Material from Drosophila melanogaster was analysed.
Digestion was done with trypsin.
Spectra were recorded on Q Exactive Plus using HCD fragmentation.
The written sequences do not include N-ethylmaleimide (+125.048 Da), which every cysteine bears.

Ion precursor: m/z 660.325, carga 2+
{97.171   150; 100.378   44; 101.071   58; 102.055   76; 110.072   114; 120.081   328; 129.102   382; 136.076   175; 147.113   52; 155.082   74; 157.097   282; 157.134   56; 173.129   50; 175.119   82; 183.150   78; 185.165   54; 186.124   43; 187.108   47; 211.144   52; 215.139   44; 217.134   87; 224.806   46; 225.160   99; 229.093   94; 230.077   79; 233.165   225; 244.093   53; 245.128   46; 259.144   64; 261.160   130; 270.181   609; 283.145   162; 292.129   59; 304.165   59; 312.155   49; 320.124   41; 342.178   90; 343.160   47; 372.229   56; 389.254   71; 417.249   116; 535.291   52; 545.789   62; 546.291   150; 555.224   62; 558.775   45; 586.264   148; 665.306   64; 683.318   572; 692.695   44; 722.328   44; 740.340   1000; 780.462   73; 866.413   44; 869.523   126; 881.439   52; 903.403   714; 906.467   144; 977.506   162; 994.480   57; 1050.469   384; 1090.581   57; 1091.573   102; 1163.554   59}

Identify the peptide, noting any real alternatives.
GVLFYGPPGCGK
How sure: 0.99

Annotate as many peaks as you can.
m/z 120.081: Imm-F
m/z 129.102: a_2
m/z 136.076: Imm-Y
m/z 147.113: y_1
m/z 155.082: int. GP
m/z 157.097: b_2
m/z 186.124: y_2-H2O
m/z 187.108: y_2-NH3
m/z 233.165: int. LF-CO
m/z 261.160: int. LF
m/z 270.181: b_3
m/z 389.254: a_4
m/z 417.249: b_4
m/z 586.264: y_5
m/z 683.318: y_6
m/z 740.340: y_7
m/z 903.403: y_8
m/z 1050.469: y_9
m/z 1163.554: y_10

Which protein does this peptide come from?
Transitional endoplasmic reticulum ATPase TER94 (TER94, Q7KN62), residues 510 to 521 (other genes whose proteins hold it: 1).

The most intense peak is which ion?
The ion observed at m/z 740.340 is y_7. It represents the last 7 residues (GPPGCGK), charge 1+.

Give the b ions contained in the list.
b2, b3 and b4.